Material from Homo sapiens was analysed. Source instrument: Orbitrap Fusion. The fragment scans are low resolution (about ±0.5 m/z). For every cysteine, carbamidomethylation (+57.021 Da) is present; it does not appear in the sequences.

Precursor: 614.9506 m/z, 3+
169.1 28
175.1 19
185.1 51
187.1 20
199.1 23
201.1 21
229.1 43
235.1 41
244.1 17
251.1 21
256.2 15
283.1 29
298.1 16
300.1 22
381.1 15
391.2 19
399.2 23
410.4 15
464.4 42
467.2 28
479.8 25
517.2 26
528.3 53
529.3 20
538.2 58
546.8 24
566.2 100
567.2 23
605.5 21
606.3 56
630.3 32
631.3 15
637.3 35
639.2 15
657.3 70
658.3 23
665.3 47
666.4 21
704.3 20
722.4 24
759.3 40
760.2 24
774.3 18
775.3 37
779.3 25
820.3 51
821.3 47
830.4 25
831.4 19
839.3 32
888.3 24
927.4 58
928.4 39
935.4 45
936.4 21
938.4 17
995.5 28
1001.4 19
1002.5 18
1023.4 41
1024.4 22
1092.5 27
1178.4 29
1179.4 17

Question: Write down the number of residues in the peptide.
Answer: 16 residues in total.

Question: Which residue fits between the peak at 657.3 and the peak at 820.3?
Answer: Observed 163.0, residue mass 163.1, matched to tyrosine (Y).

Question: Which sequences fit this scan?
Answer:
- R(+10.01)NEGVVGGEDYEEVDR(+10.01) [0.99]

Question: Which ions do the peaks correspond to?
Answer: 185.1 is y1, 300.1 is y2, 381.1 is y3-H2O or b8-H2O++, 399.2 is y3, 467.2 is b4, 528.3 is y4, 529.3 is y4 isotope, 566.2 is b5, 567.2 is b5 isotope, 639.2 is y11++ or y5-H2O, 657.3 is y5, 665.3 is b6, 666.4 is b6 isotope, 704.3 is b7-H2O, 722.4 is b7, 779.3 is b8, 820.3 is y6, 839.3 is y15++, 935.4 is y7, 936.4 is y7 isotope, 1023.4 is b10, 1024.4 is b10 isotope, 1178.4 is y10, 1179.4 is y10 isotope

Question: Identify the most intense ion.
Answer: The peak at m/z 566.2 is assigned to b5, which represents the first 5 residues (RNEGV), charge 1+.